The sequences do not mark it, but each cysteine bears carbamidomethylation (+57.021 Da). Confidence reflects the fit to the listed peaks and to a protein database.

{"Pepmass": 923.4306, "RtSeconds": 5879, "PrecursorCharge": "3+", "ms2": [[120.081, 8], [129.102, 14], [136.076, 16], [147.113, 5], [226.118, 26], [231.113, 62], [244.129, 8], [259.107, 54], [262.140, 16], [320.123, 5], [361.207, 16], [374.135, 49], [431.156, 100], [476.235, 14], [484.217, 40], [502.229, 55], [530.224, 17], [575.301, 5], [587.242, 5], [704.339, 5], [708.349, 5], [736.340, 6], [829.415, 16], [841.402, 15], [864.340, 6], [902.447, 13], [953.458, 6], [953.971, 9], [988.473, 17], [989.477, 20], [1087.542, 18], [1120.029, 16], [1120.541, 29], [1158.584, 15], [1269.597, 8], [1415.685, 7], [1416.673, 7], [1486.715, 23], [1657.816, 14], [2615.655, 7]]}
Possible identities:
#1 (-17.03)-QFDGVGNYTFGLAEQAVFHEVDVDK	99%
Mods: cyclisation to pyroglutamate on the N-terminus | Theoretical neutral mass: 2767.2766 Da | Bonds covered: 19 of 24 | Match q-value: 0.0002 | Protein match: Large ribosomal subunit protein uL5 (rplE, P9WH83) | Protein's organism: Mycobacterium tuberculosis | Measured neutral mass: 2767.270 Da
Fragment matches: y1 = 147.113; y2 = 262.140; y3 = 361.207; y4 = 476.235; y5 = 575.301; y6 = 704.339; y7 = 841.402; y8 = 988.473; y9 = 1087.542; y10 = 1158.584; y12 = 1415.685; y12^2 = 708.349; y13 = 1486.715; y16^2 = 902.447; y20^2 = 1120.029; b2 = 259.107; b3 = 374.135; b4 = 431.156; b5 = 530.224; b6 = 587.242; b8 = 864.340; y1-H2O = 129.102; y2-H2O = 244.129; y11-NH3 = 1269.597; a2 = 231.113; a5 = 502.229; internal-FDG = 320.123; immonium F = 120.081; immonium Y = 136.076; y8 13C = 989.477; y20^2 13C = 1120.541; y12 13C = 1416.673

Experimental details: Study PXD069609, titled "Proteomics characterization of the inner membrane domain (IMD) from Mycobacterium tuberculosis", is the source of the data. The sample was sourced from Mycobacterium tuberculosis TBR27. Sample details: material: inner membrane domain fraction; medium: Middlebrook 7H9 with OADC. Digest: trypsin. Instrument = Q Exactive.